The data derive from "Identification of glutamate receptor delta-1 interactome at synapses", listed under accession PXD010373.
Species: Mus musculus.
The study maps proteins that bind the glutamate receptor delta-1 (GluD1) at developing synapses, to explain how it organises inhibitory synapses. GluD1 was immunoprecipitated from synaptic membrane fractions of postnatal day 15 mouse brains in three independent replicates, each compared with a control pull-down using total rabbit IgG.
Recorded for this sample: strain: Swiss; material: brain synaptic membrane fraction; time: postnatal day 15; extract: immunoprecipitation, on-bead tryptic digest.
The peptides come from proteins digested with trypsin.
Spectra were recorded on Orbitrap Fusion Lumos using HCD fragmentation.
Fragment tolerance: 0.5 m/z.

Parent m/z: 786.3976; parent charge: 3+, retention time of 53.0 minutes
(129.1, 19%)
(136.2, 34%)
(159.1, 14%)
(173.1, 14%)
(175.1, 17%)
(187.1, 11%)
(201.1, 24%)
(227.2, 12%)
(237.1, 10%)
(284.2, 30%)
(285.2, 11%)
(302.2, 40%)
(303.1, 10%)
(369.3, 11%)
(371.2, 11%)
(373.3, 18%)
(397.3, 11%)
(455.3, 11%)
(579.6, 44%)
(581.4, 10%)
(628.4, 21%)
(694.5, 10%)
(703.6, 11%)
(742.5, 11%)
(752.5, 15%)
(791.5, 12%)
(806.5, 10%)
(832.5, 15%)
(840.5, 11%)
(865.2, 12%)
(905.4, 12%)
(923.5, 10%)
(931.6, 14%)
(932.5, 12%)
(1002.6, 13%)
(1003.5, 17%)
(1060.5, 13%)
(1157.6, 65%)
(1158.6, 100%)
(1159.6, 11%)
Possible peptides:
  NRILDEVTVEEDSYLAHPTR 90%
Elemental formula: C101H161N29O36
Source protein: Pleckstrin homology domain-containing family O member 1 (Plekho1, Q9JIY0)
Protein positions: 135-154
Measured neutral mass: 2356.171 Da
Ions assigned: 175.1: y1, 373.3: y3, 187.1: y3++, 581.4: y5, 694.5: y6, 371.2: b6++, 840.5: b7, 832.5: b14++, 923.5: b8-H2O, 136.2: imm(Y)